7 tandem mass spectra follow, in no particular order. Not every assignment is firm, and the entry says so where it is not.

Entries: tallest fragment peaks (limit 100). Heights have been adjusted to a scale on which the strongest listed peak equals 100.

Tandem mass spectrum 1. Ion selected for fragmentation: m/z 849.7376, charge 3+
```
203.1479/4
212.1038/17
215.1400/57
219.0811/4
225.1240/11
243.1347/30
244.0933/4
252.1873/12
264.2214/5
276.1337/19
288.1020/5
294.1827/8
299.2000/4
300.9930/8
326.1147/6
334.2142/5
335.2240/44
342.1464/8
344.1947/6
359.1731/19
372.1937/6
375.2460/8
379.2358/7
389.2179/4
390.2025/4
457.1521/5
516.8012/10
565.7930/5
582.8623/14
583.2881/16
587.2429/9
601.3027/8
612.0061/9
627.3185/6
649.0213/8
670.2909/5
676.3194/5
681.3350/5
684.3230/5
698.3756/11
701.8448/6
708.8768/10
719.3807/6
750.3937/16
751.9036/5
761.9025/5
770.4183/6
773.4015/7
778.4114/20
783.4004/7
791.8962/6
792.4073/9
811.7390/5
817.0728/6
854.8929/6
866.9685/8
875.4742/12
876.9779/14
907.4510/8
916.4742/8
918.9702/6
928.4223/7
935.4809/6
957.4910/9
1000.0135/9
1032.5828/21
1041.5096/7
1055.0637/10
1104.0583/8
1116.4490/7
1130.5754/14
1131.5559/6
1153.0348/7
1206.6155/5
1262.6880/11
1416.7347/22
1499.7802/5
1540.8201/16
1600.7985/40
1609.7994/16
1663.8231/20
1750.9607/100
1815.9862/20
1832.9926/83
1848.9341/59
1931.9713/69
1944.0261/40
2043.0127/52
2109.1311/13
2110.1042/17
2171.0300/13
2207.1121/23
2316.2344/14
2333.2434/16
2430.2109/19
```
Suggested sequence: ELFQT[Phospho]PIC[Carbamidomethyl]TDK[Label:2H(4)]PTTHEK[Label:2H(4)]T[Phospho]TK[Label:2H(4)]
P(correct): 0.50
Other possibilities: ELFQT[Phospho]PIC[Carbamidomethyl]TDK[Label:2H(4)]PT[Phospho]THEK[Label:2H(4)]TTK[Label:2H(4)], probability 0.20; ELFQT[Phospho]PIC[Carbamidomethyl]TDK[Label:2H(4)]PTT[Phospho]HEK[Label:2H(4)]TTK[Label:2H(4)], probability 0.15; ELFQT[Phospho]PIC[Carbamidomethyl]TDK[Label:2H(4)]PTTHEK[Label:2H(4)]TT[Phospho]K[Label:2H(4)], probability 0.10
Too few site-determining ions to place the modification firmly.
Protein: Proliferation marker protein Ki-67 (MKI67, P46013)
Peak assignments, assuming the first:
- a2, 215.1400
- b2-H2O, 225.1240
- b2, 243.1347
- y2, 252.1873
- internal FQ, 276.1337
- y3-H3PO4, 335.2240
- b3-H2O, 372.1937
- internal LFQ, 389.2179
- b3, 390.2025
- internal FQT[Phospho], 457.1521
- y9-H3PO4++, 516.8012
- y9++, 565.7930
- y10-H3PO4++, 582.8623
- b5-H3PO4, 601.3027
- internal PTTHEK[Label:2H(4)], 698.3756
- p-H3PO4+++, 817.0728
- y15-NH3++, 916.4742
- y9-H3PO4, 1032.5828
- y18-H3PO4++, 1104.0583
- y9, 1130.5754
- y18++, 1153.0348
- y10, 1262.6880
- b12-H3PO4, 1416.7347
- y13-H3PO4, 1540.8201
- y15-H3PO4, 1750.9607
- y15, 1848.9341
- y16-H3PO4, 1931.9713
- y18-H3PO4, 2207.1121

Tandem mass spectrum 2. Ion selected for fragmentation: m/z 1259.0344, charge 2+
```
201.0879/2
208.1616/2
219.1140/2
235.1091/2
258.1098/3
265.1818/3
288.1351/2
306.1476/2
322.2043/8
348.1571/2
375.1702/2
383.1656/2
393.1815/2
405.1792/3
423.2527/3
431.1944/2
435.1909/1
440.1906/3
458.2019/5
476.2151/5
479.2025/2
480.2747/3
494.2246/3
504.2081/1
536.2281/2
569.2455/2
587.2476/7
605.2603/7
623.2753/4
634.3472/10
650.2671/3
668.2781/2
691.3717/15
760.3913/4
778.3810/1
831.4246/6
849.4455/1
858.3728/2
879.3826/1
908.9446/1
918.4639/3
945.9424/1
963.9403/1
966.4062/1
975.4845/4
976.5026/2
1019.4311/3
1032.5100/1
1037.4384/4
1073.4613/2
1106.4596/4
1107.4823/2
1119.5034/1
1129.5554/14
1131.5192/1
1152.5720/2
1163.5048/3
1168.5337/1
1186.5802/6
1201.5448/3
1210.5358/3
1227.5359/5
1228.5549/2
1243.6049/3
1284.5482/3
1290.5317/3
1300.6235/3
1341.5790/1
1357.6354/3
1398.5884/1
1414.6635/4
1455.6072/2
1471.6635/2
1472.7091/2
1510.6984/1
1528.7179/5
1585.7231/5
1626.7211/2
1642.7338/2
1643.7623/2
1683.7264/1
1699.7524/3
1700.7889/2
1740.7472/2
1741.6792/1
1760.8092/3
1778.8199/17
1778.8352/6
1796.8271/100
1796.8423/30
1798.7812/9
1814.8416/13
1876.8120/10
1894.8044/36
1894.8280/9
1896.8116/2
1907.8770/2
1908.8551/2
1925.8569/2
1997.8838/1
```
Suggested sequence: TSSFAEPGGGGGGGGGGPGGSAS[Phospho]GPGGTGGGK[Label:2H(4)]
P(correct): 0.95
Elemental formula: C97H146[2H]4N33O44P
Monoisotopic mass: 2516.0503 Da
Error: +1.6 ppm
Matched intensity: 65%
Protein: Glycogen synthase kinase-3 alpha (GSK3A, P49840)
Stretches of unproven order: T1-A5, P7-G8, P18-G19, G20-A22, P25-G26, G31-K32
Peak assignments:
- internal AE, 201.0879
- y2, 208.1616
- internal FA, 219.1140
- internal SF, 235.1091
- b3-H2O, 258.1098
- y3, 265.1818
- internal SFA-H2O, 288.1351
- internal SFA, 306.1476
- y4, 322.2043
- internal FAE, 348.1571
- internal SSFA, 393.1815
- b4-H2O, 405.1792
- y5, 423.2527
- internal SFAE, 435.1909
- b5-H2O, 476.2151
- y6, 480.2747
- b5, 494.2246
- b6-H2O, 605.2603
- b6, 623.2753
- y8, 634.3472
- y9, 691.3717
- y10-H3PO4, 760.3913
- y11-H3PO4, 831.4246
- y10, 858.3728
- y12-H3PO4, 918.4639
- y13-H3PO4, 975.4845
- y14-H3PO4, 1032.5100
- y13, 1073.4613
- y15-H3PO4, 1129.5554
- y16-H3PO4, 1186.5802
- y15, 1227.5359
- y17-H3PO4, 1243.6049
- y16, 1284.5482
- b17, 1290.5317
- y18-H3PO4, 1300.6235
- y17, 1341.5790
- y19-H3PO4, 1357.6354
- y18, 1398.5884
- y20-H3PO4, 1414.6635
- y19, 1455.6072
- y21-H3PO4, 1471.6635
- y22-H3PO4, 1528.7179
- y23-H3PO4, 1585.7231
- y24-H3PO4, 1642.7338
- y23, 1683.7264
- y25-H3PO4, 1699.7524
- y24, 1740.7472
- y26-H3PO4, 1796.8271
- y26-H2O, 1876.8120
- y26, 1894.8044
- y27-H3PO4, 1925.8569

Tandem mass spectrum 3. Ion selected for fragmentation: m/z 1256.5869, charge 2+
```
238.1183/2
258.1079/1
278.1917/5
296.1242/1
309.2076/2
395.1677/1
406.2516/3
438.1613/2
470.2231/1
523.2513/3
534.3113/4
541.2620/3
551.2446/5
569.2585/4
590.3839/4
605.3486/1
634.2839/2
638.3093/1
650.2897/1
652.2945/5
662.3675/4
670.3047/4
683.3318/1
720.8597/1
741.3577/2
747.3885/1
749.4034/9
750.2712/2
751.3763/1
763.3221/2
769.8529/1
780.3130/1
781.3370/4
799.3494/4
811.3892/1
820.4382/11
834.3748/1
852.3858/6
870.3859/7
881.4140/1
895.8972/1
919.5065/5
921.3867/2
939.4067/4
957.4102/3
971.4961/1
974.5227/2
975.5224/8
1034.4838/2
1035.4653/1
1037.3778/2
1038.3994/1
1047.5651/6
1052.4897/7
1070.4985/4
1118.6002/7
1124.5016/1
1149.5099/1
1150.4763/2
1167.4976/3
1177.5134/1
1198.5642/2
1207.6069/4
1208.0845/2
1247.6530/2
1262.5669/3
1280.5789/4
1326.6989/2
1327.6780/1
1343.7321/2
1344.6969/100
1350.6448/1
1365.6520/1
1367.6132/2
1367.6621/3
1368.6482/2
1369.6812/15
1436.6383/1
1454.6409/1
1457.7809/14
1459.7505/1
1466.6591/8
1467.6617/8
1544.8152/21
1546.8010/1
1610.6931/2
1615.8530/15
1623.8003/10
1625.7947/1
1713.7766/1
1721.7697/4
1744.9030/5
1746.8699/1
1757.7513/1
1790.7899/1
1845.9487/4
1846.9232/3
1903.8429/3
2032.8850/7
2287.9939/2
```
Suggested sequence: EAEGS[Phospho]LTEASLPEAQVASGAGAGAPR[Label:13C(6)]
P(correct): 0.98
Elemental formula: C94[13C]6H165N30O43P
Monoisotopic mass: 2511.1586 Da
Error: +0.3 ppm
Matched intensity: 58%
Protein: EH domain-binding protein 1-like protein 1 (EHBP1L1, Q8N3D4)
Stretches of unproven order: E1-L6, G21-A22, G23-A24, P25-R26
Peak assignments:
- internal AEG, 258.1079
- y2, 278.1917
- y4, 406.2516
- y6, 534.3113
- b6-H3PO4, 569.2585
- y7, 605.3486
- y8, 662.3675
- b7-H3PO4, 670.3047
- y9, 749.4034
- b7-H2O, 750.2712
- b8-H3PO4, 799.3494
- y10, 820.4382
- b9-H3PO4, 870.3859
- y11, 919.5065
- b10-H3PO4, 957.4102
- y21-NH3++, 971.4961
- b10-H2O, 1037.3778
- y12, 1047.5651
- b11-H3PO4, 1070.4985
- y13, 1118.6002
- b11-H2O, 1150.4763
- p-H3PO4++, 1207.6069
- y14, 1247.6530
- y15-H2O, 1326.6989
- y15-NH3, 1327.6780
- y15, 1344.6969
- y16, 1457.7809
- y17, 1544.8152
- y18, 1615.8530
- y19, 1744.9030
- y20, 1845.9487

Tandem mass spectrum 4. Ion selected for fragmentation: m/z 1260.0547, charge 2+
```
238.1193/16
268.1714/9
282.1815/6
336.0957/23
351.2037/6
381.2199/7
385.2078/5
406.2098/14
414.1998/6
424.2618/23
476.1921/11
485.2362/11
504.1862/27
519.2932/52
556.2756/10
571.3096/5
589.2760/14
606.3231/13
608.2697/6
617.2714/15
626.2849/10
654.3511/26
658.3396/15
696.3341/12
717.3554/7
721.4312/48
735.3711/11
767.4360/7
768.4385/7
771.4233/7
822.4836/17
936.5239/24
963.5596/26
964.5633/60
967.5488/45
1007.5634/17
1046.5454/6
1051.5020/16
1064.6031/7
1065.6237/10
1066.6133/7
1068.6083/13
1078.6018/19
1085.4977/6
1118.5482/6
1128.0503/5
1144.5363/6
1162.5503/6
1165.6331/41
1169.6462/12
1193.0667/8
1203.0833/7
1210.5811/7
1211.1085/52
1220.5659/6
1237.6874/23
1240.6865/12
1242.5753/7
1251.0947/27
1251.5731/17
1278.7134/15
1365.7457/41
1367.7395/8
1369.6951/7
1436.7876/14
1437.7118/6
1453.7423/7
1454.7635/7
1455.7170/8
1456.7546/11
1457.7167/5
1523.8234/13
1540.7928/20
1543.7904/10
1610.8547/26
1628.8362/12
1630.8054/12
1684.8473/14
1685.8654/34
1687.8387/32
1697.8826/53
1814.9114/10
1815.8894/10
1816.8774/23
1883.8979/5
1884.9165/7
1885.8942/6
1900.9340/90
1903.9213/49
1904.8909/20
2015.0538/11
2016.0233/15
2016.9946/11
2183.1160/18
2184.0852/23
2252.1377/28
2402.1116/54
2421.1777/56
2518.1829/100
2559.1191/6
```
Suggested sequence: AESS[Phospho]S[Phospho]SISSSASLSAANTPTVGVSR[Label:13C(6)]
P(correct): 0.25
Other possibilities: AES[Phospho]SS[Phospho]SISSSASLSAANTPTVGVSR[Label:13C(6)], probability 0.20; AESSS[Phospho]S[Phospho]ISSSASLSAANTPTVGVSR[Label:13C(6)], probability 0.15; AES[Phospho]S[Phospho]SSISSSASLSAANTPTVGVSR[Label:13C(6)], probability 0.15; something unlisted, probability 0.25
Too few site-determining ions to place the modification firmly.
Peak assignments, assuming the first:
- y2, 268.1714
- y4, 424.2618
- y7, 721.4312
- y8, 822.4836
- y9, 936.5239
- y10, 1007.5634
- y11, 1078.6018
- y12, 1165.6331
- y13, 1278.7134
- y14, 1365.7457
- y15, 1436.7876
- y16, 1523.8234
- y17, 1610.8547
- y18, 1697.8826

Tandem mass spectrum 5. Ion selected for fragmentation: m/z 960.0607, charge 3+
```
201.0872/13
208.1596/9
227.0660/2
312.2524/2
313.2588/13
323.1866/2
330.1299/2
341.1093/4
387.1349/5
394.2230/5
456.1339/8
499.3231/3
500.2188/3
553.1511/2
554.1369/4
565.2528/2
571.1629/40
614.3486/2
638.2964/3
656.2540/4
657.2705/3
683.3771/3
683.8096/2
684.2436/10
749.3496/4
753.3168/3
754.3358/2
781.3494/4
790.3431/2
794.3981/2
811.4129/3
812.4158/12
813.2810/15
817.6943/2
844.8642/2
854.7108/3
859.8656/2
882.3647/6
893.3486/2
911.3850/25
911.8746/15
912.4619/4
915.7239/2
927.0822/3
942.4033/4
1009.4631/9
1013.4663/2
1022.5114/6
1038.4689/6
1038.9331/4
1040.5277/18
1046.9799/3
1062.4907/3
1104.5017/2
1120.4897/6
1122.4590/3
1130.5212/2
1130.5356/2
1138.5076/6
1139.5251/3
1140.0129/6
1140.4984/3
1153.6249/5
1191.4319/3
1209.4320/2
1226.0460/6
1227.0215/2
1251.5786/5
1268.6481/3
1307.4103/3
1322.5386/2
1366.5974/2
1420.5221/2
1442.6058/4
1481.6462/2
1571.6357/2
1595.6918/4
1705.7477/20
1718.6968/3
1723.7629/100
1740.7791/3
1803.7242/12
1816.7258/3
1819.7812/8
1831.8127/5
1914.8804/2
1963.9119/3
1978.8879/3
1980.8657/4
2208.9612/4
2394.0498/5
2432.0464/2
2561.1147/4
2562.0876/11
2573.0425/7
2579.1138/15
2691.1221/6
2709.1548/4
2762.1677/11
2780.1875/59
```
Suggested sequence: AEEGDADEK[Label:2H(4)]LFEES[Phospho]DDK[Label:2H(4)]EDEDADGK[Label:2H(4)]
P(correct): 0.99
Elemental formula: C112H157[2H]12N28O58P
Monoisotopic mass: 2877.1626 Da
Error: -0.8 ppm
Matched intensity: 14%
Protein: 17S U2 SnRNP complex component HTATSF1 (HTATSF1, O43719)
Stretches of unproven order: A1-E2, G4-L10, F11-K17, E20-D21, G24-K25
Peak assignments:
- b2, 201.0872
- y2, 208.1596
- y3, 323.1866
- b3, 330.1299
- y4, 394.2230
- y6, 638.2964
- y7, 753.3168
- y15-H3PO4++, 859.8656
- y8, 882.3647
- y18-H3PO4++, 1046.9799
- b10, 1062.4907
- y19-H3PO4++, 1104.5017
- y20-H3PO4++, 1140.0129
- y22-H3PO4++, 1226.0460
- y13-H3PO4, 1442.6058
- y14-H3PO4, 1571.6357
- y16-H3PO4, 1831.8127
- y17-H3PO4, 1963.9119
- y21-H3PO4, 2394.0498
- b23-H3PO4, 2573.0425
- y24-H3PO4, 2709.1548

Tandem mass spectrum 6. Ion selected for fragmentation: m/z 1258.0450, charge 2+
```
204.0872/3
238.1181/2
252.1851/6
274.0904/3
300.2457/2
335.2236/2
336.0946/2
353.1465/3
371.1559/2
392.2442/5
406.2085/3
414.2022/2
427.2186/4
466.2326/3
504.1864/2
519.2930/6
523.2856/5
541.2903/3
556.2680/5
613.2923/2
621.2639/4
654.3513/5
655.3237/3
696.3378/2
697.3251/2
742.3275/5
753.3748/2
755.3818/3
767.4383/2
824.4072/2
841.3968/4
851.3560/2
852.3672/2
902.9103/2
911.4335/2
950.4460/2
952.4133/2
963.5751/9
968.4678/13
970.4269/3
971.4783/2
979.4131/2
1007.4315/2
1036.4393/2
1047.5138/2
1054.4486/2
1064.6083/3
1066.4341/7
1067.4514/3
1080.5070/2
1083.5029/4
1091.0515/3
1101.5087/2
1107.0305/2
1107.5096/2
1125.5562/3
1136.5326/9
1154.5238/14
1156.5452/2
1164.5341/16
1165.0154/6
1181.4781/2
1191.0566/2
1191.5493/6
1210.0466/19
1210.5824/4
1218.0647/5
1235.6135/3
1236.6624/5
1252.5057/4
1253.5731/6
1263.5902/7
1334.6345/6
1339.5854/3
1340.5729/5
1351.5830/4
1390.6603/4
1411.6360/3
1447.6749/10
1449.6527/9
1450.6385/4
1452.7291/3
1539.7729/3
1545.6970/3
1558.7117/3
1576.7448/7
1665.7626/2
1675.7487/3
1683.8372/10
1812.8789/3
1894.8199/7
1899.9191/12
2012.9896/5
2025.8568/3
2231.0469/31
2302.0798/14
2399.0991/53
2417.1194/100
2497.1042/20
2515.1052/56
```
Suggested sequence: DAPSLEEVEGHVADGSATEMGT[Phospho]TK[Label:2H(4)]
P(correct): 0.90
Other possibilities: DAPSLEEVEGHVADGSATEMGTT[Phospho]K[Label:2H(4)], probability 0.10
Too few site-determining ions to place the modification firmly.
Elemental formula: C99H156[2H]4N27O45PS
Monoisotopic mass: 2514.0771 Da
Error: -0.7 ppm
Matched intensity: 44%
Protein: Condensin complex subunit 2 (NCAPH, Q15003)
Stretches of unproven order: D1-A2, P3-S4, L5-E6, G10-H11, G15-A17, T18-E19, G21-T22, T23-K24
Peak assignments, assuming the first:
- y2, 252.1851
- y3-H3PO4, 335.2236
- b4-H2O, 353.1465
- b4, 371.1559
- y4-H3PO4, 392.2442
- internal PSLE, 427.2186
- b5-H2O, 466.2326
- y5-H3PO4, 523.2856
- b6, 613.2923
- y5, 621.2639
- b7, 742.3275
- y7-H3PO4, 753.3748
- y8-H3PO4, 824.4072
- b8, 841.3968
- y7, 851.3560
- y7 isotope, 852.3672
- y18-H3PO4++, 902.9103
- y9-H3PO4, 911.4335
- b9-H2O, 952.4133
- y10-H3PO4, 968.4678
- b9, 970.4269
- y19-H2O++, 1007.4315
- y10, 1066.4341
- y11-H3PO4, 1083.5029
- a11, 1136.5326
- y12-H3PO4, 1154.5238
- b11, 1164.5341
- y22++, 1165.0154
- y11, 1181.4781
- y23-H2O++, 1191.5493
- y12, 1252.5057
- b12, 1263.5902
- b13, 1334.6345
- y13, 1351.5830
- y14-H3PO4, 1390.6603
- y15-H3PO4, 1447.6749
- b14, 1449.6527
- y16-H3PO4, 1576.7448
- b19, 1894.8199
- b20, 2025.8568
- y22-H3PO4, 2231.0469
- y23-H3PO4, 2302.0798
- p, 2515.1052

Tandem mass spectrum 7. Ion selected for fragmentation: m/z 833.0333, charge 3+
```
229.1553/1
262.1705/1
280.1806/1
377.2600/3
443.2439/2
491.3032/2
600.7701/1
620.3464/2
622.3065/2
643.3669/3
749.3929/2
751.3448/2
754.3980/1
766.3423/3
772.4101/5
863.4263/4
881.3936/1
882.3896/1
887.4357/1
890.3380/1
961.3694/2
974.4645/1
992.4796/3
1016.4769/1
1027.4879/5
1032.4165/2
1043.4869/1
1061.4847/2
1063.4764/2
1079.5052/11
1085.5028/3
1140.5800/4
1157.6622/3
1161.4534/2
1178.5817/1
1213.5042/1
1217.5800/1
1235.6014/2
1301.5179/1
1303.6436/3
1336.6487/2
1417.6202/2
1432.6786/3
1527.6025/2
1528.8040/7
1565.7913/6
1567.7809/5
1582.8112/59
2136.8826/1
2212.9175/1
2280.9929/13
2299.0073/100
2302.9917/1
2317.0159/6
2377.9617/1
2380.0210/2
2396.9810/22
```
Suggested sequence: SR[Label:13C(6)]EQS[Phospho]SEAAETGVSENEENPVR[Label:13C(6)]
P(correct): 0.35
Other possibilities: S[Phospho]R[Label:13C(6)]EQSSEAAETGVSENEENPVR[Label:13C(6)], probability 0.30; SR[Label:13C(6)]EQSS[Phospho]EAAETGVSENEENPVR[Label:13C(6)], probability 0.25
Too few site-determining ions to place the modification firmly.
Protein: Sister chromatid cohesion protein PDS5 homolog A (PDS5A, Q29RF7)
Peak assignments, assuming the first:
- y3, 377.2600
- y4, 491.3032
- y5, 620.3464
- y6, 749.3929
- y7, 863.4263
- b7, 890.3380
- b8, 961.3694
- y8-H2O, 974.4645
- y8, 992.4796
- b9, 1032.4165
- y9-H2O, 1061.4847
- b10-H3PO4, 1063.4764
- y9, 1079.5052
- b10, 1161.4534
- y10, 1178.5817
- y11-H2O, 1217.5800
- y11, 1235.6014
- b12-H2O, 1301.5179
- y12, 1336.6487

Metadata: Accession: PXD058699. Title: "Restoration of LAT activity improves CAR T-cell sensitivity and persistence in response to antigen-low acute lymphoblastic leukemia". The sample is from Homo sapiens. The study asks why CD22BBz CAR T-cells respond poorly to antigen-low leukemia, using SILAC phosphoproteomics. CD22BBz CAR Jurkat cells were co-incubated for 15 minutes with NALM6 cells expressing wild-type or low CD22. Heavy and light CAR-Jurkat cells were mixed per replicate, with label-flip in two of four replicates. For digestion, trypsin was used. Spectra from Q Exactive HF-X. The software merged each recognised isotope cluster into one peak at charge 1.